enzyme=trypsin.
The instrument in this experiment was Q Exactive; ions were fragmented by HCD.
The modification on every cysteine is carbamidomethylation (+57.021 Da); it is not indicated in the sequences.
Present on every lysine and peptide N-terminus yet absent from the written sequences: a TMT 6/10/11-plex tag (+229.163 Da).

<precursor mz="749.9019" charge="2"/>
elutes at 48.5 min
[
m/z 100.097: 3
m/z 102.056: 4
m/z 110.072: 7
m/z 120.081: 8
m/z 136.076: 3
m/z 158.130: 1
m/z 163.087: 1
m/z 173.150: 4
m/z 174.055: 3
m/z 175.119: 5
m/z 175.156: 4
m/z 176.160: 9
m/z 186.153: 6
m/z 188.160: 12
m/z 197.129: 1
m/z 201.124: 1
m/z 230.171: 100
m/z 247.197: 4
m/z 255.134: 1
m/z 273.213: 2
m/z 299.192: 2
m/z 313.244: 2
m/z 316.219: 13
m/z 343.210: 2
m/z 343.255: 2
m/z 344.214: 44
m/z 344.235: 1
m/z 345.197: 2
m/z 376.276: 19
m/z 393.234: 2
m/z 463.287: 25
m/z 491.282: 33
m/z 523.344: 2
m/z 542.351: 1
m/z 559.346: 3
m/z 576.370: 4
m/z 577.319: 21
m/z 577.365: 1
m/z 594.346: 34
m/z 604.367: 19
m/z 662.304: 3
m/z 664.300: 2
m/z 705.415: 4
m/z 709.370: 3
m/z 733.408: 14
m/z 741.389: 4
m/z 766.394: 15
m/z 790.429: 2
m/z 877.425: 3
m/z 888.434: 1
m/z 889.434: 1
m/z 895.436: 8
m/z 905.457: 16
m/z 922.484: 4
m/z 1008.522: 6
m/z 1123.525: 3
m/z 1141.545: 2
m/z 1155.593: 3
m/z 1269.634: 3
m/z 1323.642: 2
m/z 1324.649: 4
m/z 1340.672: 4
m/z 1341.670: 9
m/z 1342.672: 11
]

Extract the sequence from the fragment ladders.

Taking the precursor at m/z 749.9019 with its charge of 2+, we get a neutral mass of 1497.789 Da.

Beginning at water plus a proton (19.018), read the y ions from the C-terminus:
y1 376.276: +357.258 = K(+229.16)
y? 594.346: +218.070 = tentatively A + M(+15.99), or M + S, order unknown
y? 709.370: +115.024 = D
y? 766.394: +57.024 = G
y? 895.436: +129.042 = E
y? 1008.522: +113.086 = L/I
y? 1155.593: +147.071 = F
Gap from the last y ion to MH+: 343.20 = N with the terminal +229.16

With a proton (1.007) as the starting point, the b ladder from the N-terminus reads:
b1 344.214: +343.207 = N with the terminal +229.16
b2 491.282: +147.068 = F
b3 604.367: +113.085 = L/I
b4 733.408: +129.041 = E
b5 790.429: +57.021 = G
b6 905.457: +115.028 = D
b? 1123.525: +218.068 = tentatively A + M(+15.99), or M + S, order unknown
Taking water and the last b ion from MH+ leaves 357.26 = K(+229.16)

Combined: NFLEGD[218.068 Da]K. These steps give only the mass of each gap. Mass does not tell L from I, so L stands for either.

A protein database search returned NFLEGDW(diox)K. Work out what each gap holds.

W(diox) weighs 218.069, for the gap of 218.068.
Whole peptide: calculated 1497.787 Da, measured 1497.789.

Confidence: 90%
Interpreted peaks: 230.171 = tag ion, 344.214 = b1, 594.346 = y2, 491.282 = b2, 463.287 = a2, 577.319 = y2-NH3, 604.367 = b3, 376.276 = y1, 905.457 = b6, 766.394 = y4, 733.408 = b4, 316.219 = a1, 895.436 = y5, 120.081 = immonium F, 1008.522 = y6, 576.370 = a3, 705.415 = a4, 102.056 = immonium E, 741.389 = prec-NH3++, 1155.593 = y7, 709.370 = y3, 877.425 = y5-H2O, 1123.525 = b7, 790.429 = b5, 889.434 = b6-NH3 iso1, 888.434 = b6-NH3